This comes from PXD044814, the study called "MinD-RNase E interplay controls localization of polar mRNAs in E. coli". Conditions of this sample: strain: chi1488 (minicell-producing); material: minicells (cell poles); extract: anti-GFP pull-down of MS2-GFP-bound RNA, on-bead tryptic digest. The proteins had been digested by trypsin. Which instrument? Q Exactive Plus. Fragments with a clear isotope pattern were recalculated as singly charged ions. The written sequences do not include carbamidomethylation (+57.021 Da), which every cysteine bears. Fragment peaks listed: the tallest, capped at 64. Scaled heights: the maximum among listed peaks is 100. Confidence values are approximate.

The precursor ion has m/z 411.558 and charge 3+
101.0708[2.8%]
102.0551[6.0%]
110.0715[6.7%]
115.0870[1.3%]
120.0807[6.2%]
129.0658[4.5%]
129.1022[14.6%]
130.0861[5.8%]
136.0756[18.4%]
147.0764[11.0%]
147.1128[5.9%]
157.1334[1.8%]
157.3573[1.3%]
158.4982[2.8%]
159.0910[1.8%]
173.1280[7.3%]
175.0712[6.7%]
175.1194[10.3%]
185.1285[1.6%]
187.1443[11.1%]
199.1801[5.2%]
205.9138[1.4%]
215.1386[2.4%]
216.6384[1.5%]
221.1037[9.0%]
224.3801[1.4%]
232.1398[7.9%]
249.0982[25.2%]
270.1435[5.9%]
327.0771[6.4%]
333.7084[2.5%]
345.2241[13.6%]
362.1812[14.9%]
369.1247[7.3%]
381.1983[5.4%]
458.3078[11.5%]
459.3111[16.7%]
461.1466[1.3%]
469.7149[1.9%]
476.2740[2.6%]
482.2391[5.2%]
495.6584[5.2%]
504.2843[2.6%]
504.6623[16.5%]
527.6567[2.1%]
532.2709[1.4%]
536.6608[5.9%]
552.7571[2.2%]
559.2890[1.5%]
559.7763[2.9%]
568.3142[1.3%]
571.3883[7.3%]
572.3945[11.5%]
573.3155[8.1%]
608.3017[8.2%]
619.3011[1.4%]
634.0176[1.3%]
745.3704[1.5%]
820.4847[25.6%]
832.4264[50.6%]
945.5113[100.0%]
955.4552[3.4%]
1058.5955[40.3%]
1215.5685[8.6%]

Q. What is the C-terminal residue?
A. It is arginine (R).

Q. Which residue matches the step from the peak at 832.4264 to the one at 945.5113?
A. Gap 113.0849: leucine or isoleucine (L/I), residue mass 113.0841.

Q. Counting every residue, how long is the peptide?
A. It contains 11 residues.

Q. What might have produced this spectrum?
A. SSILAAEETRR - 0.99

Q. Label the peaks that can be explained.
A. 102.06: E immonium; 147.08: a2; 157.13: int(LA-CO); 175.07: b2; 175.12: y1; 185.13: int(LA); 216.64: y3^2+; 270.14: b3-H2O; 381.20: y6^2+; 573.32: y10^2+; 832.43: y7; 945.51: y8; 1058.60: y9

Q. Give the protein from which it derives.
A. Uncharacterized protein YedJ (yedJ, P46144), residues 73 to 83.

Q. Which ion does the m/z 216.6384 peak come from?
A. m/z 216.6384 is y3^2+: the last 3 residues (TRR), charge 2+.